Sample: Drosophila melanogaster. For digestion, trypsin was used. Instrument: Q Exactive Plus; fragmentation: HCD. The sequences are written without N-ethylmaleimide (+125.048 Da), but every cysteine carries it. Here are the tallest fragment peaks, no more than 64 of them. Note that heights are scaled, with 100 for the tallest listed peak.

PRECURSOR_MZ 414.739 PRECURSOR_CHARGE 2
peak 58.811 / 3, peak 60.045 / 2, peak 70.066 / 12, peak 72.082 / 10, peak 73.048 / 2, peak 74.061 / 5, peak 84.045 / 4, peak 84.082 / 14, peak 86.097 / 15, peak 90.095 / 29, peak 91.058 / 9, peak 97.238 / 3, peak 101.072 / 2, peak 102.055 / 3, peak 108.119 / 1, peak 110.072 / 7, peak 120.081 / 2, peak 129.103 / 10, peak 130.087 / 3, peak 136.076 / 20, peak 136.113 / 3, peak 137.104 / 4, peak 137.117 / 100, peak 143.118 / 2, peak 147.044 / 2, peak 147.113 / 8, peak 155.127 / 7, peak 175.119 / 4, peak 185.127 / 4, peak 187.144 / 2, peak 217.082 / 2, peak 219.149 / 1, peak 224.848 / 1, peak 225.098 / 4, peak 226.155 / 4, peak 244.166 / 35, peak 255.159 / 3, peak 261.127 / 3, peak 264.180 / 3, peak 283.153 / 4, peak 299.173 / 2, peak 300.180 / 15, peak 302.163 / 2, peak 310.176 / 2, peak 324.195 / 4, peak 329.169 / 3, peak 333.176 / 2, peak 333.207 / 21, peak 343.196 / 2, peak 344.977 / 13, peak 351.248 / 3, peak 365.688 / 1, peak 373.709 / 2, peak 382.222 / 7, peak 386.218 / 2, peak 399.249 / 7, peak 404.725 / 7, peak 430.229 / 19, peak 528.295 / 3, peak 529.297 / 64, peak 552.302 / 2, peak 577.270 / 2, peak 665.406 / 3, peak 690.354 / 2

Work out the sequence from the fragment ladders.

Precursor m/z 414.739, charge 2+, neutral mass 827.463 Da.

Beginning at water plus a proton (19.018), read the y ions from the C-terminus:
y1 185.127: +166.109 = R(+10.01)
y3 343.196: +158.069 = a mass that would fit A + S, or G + T
y4 430.229: +87.033 = S
y5 529.297: +99.068 = V
y6 665.406: +136.109 = K(+8.01)
Gap between the last y ion and the whole peptide (MH+): 163.06 = Y

b series, read from the N-terminus, starting from a proton (1.007):
b2 300.180: +299.173 = a mass that would fit L/I + W
b3 399.249: +99.069 = V

From these steps alone: YK[+8.0142]VS[gap 158.069]R[+10.0083].

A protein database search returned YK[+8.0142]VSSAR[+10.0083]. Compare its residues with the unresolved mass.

- SA: calculated 158.069, observed 158.069
Its calculated mass is 827.462 Da, and the precursor gives 827.463.

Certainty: very strong
Fragment annotation:
mz,ion
185.127,y1
343.196,y3
430.229,y4
529.297,y5
665.406,y6
333.207,y6(2+)
300.180,b2
399.249,b3
283.153,b2-NH3
382.222,b3-NH3
60.045,imm S
72.082,imm V
136.076,imm Y